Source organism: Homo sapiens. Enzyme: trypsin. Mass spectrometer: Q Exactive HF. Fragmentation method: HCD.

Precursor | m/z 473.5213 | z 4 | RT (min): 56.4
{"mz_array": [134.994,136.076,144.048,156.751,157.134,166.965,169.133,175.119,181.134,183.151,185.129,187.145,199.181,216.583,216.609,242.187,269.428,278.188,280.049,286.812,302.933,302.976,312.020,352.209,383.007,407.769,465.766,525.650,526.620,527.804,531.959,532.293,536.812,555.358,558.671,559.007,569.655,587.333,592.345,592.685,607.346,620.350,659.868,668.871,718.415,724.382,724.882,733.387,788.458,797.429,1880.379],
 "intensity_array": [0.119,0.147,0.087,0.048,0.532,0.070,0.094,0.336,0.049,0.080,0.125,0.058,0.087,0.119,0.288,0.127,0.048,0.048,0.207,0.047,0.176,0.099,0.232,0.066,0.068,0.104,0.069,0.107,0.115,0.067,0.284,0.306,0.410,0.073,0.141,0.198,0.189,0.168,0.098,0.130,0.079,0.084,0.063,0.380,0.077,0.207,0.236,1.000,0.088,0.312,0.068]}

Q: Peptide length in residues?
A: 15 residues.

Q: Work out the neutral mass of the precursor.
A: Computed: 1890.056 Da. Method: (m/z − 1.00728) × 4.

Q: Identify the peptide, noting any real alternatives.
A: ALIKEYTEEIERLKR
Estimated probability: 99%

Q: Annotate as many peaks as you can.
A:
  136.076 Y immonium
  157.134 a2
  175.119 y1
  185.129 b2
  242.187 internal IK
  278.188 y4-NH3++
  407.769 y6++
  527.804 y8-H2O++
  531.959 y12+++
  532.293 y12+++ isotope
  536.812 y8++
  555.358 b5
  569.655 y13+++
  587.333 y9++
  607.346 y14+++
  659.868 y10-H2O++
  668.871 y10++
  718.415 b6
  724.382 y11-H2O++
  724.882 y11-NH3++
  733.387 y11++
  797.429 y12++

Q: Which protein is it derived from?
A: Kinesin-like protein KIF11 (KIF11, P52732), residues 373 to 387.